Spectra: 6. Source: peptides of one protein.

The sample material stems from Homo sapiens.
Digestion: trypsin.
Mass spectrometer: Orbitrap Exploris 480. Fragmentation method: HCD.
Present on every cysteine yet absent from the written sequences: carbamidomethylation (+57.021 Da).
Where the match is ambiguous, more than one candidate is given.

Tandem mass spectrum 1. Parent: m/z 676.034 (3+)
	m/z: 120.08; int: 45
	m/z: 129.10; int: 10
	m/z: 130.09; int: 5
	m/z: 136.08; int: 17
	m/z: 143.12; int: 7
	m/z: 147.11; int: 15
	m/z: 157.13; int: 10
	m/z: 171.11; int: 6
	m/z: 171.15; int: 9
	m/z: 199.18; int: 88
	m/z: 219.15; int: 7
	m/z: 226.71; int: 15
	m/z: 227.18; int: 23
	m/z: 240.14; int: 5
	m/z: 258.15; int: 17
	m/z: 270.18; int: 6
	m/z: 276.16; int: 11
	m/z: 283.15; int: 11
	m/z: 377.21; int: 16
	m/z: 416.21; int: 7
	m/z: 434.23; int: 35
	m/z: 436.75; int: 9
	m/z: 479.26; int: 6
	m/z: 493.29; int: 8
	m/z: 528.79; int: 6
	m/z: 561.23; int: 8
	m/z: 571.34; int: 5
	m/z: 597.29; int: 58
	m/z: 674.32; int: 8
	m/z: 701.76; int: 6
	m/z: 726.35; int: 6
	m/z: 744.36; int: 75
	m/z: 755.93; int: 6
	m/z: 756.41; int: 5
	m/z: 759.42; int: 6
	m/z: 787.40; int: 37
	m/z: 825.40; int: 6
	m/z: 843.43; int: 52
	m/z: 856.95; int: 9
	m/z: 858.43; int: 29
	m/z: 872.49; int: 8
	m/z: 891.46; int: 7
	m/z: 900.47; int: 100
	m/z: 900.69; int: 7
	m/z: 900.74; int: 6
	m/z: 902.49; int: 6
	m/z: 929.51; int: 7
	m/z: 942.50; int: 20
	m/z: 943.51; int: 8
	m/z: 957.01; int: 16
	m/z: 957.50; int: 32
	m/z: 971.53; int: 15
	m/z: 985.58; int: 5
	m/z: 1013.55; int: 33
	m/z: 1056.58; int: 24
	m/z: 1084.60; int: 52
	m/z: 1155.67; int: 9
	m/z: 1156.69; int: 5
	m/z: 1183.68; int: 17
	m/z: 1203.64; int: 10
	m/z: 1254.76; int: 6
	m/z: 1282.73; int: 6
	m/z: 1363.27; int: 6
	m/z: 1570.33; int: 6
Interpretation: IISSDRDLLAVVFYGTEK - almost certain, 99%
Assignments: 120.08: imm. F, 129.10: y1-H2O, 130.09: y1-NH3, 136.08: imm. Y, 143.12: AV-CO internal, 147.11: y1, 171.11: AV internal, 199.18: a2, 227.18: b2, 258.15: y2-H2O, 270.18: AVV internal, 276.16: y2, 377.21: y3, 416.21: y4-H2O, 434.23: y4, 597.29: y5, 726.35: y6-H2O, 744.36: y6, 755.93: y13 2+, 787.40: b7, 843.43: y7, 856.95: y15 2+, 891.46: y16-H2O 2+, 900.47: b8, 942.50: y8, 957.01: y17 2+, 957.50: y17 2+ iso1, 1013.55: prec 2+, 1084.60: b10, 1183.68: b11, 1282.73: b12

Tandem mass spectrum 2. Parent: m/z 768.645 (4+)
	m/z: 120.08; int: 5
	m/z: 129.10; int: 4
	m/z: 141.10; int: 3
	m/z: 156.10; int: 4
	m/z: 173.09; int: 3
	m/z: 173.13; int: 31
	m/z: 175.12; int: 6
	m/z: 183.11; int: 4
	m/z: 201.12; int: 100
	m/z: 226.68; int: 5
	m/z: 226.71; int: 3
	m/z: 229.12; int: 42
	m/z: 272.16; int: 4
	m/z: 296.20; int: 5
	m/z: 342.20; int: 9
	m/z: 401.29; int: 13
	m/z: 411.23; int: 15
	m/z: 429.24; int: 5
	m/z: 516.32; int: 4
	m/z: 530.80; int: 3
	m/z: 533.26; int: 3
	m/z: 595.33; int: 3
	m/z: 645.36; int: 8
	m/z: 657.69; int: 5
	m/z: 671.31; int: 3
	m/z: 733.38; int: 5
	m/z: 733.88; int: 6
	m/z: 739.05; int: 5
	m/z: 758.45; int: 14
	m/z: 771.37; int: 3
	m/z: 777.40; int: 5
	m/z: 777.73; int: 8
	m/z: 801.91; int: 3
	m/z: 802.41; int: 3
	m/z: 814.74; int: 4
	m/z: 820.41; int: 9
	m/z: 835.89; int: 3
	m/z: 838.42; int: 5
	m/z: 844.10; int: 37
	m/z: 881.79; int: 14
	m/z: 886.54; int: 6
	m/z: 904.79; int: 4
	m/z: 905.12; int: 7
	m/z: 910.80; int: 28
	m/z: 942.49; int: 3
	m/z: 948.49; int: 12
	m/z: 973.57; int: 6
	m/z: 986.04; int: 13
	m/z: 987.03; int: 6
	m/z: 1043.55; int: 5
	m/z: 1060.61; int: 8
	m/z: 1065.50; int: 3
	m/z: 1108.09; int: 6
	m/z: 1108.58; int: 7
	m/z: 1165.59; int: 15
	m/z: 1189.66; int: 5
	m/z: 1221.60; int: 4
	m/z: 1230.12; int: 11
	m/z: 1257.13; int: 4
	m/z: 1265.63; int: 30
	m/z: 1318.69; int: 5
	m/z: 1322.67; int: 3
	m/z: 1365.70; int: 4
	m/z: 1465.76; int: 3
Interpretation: DIISIAEDEDLRVHFEESSKLEDLLR - almost certain, 99%
Assignments: 120.08: imm. F, 175.12: y1, 201.12: a2, 229.12: b2, 272.16: SIA internal, 342.20: b3, 401.29: y3, 411.23: b4-H2O, 429.24: b4, 516.32: y4, 530.80: y9 2+, 595.33: y10 2+, 645.36: y5, 657.69: y16 3+, 733.38: y12 2+, 733.88: y12 2+ iso1, 739.05: y18 3+, 758.45: y6, 777.40: y19 3+, 777.73: y19 3+ iso1, 801.91: y13 2+, 802.41: y13 2+ iso1, 820.41: y20 3+, 844.10: y21 3+, 881.79: y22 3+, 886.54: y7, 910.80: y23 3+, 948.49: y24 3+, 973.57: y8, 986.04: y16 2+, 1043.55: y17 2+, 1060.61: y9, 1108.09: y18 2+, 1165.59: y19 2+, 1189.66: y10, 1221.60: y20-NH3 2+, 1230.12: y20 2+, 1257.13: y21-NH3 2+, 1265.63: y21 2+, 1318.69: y11, 1365.70: y23 2+, 1465.76: y12

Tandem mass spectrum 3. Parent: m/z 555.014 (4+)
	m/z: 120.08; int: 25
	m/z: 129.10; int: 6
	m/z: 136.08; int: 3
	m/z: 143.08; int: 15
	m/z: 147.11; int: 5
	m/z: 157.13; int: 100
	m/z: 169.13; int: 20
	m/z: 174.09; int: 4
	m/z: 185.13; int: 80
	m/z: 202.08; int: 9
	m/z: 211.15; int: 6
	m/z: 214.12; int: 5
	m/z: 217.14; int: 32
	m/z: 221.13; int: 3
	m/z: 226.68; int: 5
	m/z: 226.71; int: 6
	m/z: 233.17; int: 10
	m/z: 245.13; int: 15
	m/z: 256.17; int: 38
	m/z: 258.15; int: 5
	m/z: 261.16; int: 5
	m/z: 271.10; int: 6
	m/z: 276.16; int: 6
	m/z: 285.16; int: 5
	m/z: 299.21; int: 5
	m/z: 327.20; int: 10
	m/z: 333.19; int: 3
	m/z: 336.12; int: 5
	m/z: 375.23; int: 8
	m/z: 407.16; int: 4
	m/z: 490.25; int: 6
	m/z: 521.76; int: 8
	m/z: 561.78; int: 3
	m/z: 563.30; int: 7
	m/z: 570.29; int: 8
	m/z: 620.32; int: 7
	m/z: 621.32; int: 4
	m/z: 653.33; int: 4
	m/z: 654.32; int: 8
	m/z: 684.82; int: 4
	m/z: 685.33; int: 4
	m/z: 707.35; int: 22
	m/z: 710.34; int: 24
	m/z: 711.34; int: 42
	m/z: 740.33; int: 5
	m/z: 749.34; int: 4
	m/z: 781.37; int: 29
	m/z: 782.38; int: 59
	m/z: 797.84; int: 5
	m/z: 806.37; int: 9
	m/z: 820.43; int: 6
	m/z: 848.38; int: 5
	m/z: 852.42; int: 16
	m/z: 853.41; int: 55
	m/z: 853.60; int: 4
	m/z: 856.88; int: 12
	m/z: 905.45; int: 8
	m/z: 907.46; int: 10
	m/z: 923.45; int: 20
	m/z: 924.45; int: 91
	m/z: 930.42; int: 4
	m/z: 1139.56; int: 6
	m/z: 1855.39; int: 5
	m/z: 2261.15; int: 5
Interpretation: IMLFTNEDNPHGNDSAKASR - almost certain, 99%
Assignments: 120.08: imm. F, 217.14: a2, 245.13: b2, 258.15: y5-NH3 2+, 333.19: y3, 521.76: y10 2+, 561.78: y11-NH3 2+, 570.29: y11 2+, 684.82: y13 2+, 685.33: b12 2+, 740.33: y14-H2O 2+, 749.34: y14 2+, 797.84: y15-NH3 2+, 806.37: y15 2+, 848.38: y16-NH3 2+, 856.88: y16 2+, 905.45: y9, 930.42: y17 2+, 1139.56: y11
Likely co-fragmented peptide: ALAAAGYDVEK/2 at m/z 554.29, with 147.11: y1, 185.13: b2, 256.17: b3, 276.16: y2, 327.20: b4, 375.23: y3, 490.25: y4, 710.34: y6, 781.37: y7, 923.45: y9

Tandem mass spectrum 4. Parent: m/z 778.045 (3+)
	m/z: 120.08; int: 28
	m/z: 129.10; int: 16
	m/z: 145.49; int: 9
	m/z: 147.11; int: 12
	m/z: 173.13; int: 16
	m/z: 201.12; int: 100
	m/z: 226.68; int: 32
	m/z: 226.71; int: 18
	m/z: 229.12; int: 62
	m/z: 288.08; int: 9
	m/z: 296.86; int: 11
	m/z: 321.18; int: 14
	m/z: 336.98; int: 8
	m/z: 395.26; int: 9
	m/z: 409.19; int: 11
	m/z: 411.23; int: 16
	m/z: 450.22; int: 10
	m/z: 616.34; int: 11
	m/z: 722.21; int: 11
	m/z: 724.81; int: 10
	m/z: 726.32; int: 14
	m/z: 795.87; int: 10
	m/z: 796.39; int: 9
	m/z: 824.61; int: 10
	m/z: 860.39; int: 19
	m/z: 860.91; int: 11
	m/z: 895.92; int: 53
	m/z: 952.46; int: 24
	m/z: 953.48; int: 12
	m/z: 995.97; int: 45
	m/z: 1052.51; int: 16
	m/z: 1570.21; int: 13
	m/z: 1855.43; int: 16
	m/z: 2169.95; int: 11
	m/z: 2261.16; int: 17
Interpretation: DIISIAEDEDLRVHFEESSK - almost certain, 99%
Assignments: 120.08: imm. F, 129.10: y1-H2O, 147.11: y1, 201.12: a2, 229.12: b2, 321.18: y3, 411.23: b4-H2O, 450.22: y4, 726.32: y6, 795.87: y13 2+, 860.39: y14 2+, 895.92: y15 2+, 952.46: y16 2+, 995.97: y17 2+, 1052.51: y18 2+

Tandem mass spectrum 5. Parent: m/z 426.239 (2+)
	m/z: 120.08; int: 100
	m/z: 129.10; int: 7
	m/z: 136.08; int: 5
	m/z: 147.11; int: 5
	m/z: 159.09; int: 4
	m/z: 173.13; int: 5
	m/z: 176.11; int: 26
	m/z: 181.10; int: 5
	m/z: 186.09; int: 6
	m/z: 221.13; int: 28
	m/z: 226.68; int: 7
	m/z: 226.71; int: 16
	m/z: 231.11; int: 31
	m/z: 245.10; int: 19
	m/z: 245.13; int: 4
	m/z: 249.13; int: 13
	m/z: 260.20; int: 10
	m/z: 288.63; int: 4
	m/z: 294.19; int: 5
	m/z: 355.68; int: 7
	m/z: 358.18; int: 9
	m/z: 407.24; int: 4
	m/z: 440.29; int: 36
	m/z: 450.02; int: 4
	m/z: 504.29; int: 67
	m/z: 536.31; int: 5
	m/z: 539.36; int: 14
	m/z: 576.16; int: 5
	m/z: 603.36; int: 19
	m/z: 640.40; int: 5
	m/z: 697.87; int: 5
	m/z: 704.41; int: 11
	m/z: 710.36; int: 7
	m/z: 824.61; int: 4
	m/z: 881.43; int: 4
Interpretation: FTVPM[Oxidation]LK - almost certain, 99%
Assignments: 120.08: imm. F, 129.10: y1-H2O, 147.11: y1, 221.13: a2, 231.11: b2-H2O, 245.10: PM[Oxidation] internal, 249.13: b2, 260.20: y2, 358.18: PM[Oxidation]L internal, 407.24: y3, 440.29: y4-CH4SO, 504.29: y4, 539.36: y5-CH4SO, 603.36: y5, 704.41: y6

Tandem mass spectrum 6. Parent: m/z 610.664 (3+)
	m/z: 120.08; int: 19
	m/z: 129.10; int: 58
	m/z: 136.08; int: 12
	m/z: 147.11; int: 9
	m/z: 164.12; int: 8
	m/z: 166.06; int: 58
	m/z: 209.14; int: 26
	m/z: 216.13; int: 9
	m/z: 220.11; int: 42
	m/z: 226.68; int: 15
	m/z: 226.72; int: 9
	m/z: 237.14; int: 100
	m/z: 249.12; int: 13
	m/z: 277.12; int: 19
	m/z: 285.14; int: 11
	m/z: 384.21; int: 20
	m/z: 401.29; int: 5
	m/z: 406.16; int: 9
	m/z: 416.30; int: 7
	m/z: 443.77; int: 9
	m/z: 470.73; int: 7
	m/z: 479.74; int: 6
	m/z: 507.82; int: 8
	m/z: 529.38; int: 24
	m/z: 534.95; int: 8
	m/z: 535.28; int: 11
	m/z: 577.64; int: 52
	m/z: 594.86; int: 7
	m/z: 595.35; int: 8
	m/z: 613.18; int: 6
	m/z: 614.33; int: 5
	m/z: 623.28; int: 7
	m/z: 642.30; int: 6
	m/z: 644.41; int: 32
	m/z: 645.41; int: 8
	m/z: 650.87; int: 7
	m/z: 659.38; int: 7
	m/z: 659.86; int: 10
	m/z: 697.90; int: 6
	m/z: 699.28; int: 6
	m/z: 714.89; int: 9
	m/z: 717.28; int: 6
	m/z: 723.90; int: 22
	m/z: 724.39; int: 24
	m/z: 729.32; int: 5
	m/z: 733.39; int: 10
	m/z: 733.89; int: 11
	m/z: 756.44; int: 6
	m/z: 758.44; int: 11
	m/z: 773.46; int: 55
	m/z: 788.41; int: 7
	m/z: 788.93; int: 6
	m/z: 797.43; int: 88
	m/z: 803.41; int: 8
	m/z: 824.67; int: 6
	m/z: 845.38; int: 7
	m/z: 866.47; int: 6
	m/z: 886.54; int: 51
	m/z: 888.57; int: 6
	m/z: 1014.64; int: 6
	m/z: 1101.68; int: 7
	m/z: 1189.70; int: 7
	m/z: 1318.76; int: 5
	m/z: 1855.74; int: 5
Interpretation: VHFEESSKLEDLLRK - almost certain, 99%
Assignments: 120.08: imm. F, 129.10: y1-H2O, 147.11: y1, 209.14: a2, 216.13: SK internal, 237.14: b2, 249.12: FE-CO internal, 277.12: FE internal, 285.14: HF internal, 384.21: b3, 406.16: FEE internal, 416.30: y3, 443.77: y7 2+, 507.82: y8 2+, 529.38: y4, 577.64: y14 3+, 594.86: y10 2+, 595.35: y10 2+ iso1, 642.30: b5, 644.41: y5, 650.87: y11-NH3 2+, 659.38: y11 2+, 714.89: y12-H2O 2+, 723.90: y12 2+, 724.39: y12 2+ iso1, 729.32: b6, 773.46: y6, 797.43: y13 2+, 886.54: y7, 1014.64: y8, 1101.68: y9

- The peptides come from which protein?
  X-ray repair cross-complementing protein 6 (XRCC6, P12956).

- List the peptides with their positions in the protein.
  IISSDRDLLAVVFYGTEK (75-92), IMLFTNEDNPHGNDSAKASR (166-185), DIISIAEDEDLRVHFEESSK (219-238), DIISIAEDEDLRVHFEESSKLEDLLR (219-244), VHFEESSKLEDLLRK (231-245), FTVPMLK (576-582).

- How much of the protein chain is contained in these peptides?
  12% of the sequence (72 out of 609 residues).